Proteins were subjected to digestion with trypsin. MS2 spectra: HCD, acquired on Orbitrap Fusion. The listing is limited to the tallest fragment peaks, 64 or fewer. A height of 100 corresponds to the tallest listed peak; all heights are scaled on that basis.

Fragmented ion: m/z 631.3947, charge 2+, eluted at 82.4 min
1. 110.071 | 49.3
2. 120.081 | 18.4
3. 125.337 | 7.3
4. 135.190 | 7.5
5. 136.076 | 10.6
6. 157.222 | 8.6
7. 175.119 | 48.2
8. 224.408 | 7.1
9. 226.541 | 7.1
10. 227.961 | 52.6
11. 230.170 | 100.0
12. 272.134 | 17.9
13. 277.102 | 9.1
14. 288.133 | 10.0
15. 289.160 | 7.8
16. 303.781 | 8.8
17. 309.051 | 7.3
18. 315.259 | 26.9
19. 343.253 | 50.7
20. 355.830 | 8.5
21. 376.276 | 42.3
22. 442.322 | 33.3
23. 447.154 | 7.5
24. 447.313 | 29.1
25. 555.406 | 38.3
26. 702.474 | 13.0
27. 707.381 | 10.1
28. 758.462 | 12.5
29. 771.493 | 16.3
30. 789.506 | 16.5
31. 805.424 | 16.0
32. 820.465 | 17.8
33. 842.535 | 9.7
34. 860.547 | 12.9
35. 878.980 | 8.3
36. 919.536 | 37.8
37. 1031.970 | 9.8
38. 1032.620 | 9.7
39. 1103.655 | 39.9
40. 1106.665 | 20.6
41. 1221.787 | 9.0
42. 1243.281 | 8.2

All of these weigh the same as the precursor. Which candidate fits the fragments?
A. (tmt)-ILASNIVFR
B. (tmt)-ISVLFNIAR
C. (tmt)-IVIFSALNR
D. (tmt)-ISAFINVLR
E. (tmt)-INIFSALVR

Answer: C, (tmt)-IVIFSALNR.

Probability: 99%
Labelled peaks:
- 120.081: imm(F)
- 175.119: y1
- 230.170: intact tag
- 272.134: y2-17
- 289.160: y2
- 315.259: a1
- 343.253: b1
- 442.322: b2
- 555.406: b3
- 702.474: b4
- 707.381: y6
- 771.493: b5-18
- 789.506: b5
- 820.465: y7
- 842.535: b6-18
- 860.547: b6
- 919.536: y8